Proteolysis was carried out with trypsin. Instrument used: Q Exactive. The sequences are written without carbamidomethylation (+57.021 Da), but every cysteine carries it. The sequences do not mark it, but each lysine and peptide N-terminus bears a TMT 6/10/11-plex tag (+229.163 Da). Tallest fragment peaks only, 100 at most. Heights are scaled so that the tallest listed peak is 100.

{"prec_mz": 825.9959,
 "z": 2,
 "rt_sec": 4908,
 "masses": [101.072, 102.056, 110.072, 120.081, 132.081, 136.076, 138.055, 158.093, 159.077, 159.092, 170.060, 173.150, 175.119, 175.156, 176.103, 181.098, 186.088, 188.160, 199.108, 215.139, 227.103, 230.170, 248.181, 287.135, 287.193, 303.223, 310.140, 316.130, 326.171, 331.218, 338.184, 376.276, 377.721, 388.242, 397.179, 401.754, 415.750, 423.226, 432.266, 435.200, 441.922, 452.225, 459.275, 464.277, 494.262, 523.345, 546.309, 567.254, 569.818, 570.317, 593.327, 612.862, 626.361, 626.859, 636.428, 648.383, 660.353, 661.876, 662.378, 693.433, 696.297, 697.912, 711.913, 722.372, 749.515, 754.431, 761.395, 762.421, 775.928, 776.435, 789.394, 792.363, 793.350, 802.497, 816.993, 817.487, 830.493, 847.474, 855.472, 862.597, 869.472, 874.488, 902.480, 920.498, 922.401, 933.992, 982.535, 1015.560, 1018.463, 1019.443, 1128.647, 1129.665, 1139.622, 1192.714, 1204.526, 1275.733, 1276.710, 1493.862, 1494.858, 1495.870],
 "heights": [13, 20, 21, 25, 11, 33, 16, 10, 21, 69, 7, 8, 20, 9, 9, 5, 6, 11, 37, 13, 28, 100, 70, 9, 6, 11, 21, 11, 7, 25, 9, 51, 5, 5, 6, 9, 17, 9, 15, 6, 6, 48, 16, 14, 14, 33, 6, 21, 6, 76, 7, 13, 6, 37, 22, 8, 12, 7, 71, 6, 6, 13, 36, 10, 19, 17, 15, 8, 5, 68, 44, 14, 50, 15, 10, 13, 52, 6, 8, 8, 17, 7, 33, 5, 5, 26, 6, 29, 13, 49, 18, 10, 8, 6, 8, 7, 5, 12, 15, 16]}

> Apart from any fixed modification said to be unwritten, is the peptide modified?
None to report.

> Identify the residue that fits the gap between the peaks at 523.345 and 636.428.
The gap comes to 113.083. The residue that fits is leucine or isoleucine (L/I), residue mass 113.084.

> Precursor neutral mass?
M = (m/z − 1.00728) × 2 = 1649.977 Da.

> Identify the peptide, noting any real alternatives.
TQSNEILLFK
Confidence: 99%

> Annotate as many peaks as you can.
y1 = 376.276, y2 = 523.345, y3 = 636.428, y4 = 749.515, y5 = 862.597, y8 = 1192.714, b1 = 331.218, b2 = 459.275, b3 = 546.309, b4 = 660.353, b5 = 789.394, b6 = 902.480, b7 = 1015.560, b8 = 1128.647, a1 = 303.223, a5 = 761.395, a6 = 874.488, p-H2O 2+ = 816.993, p-NH3 2+ = 817.487, imm Q = 101.072, imm E = 102.056, imm F = 120.081, whole tag = 230.170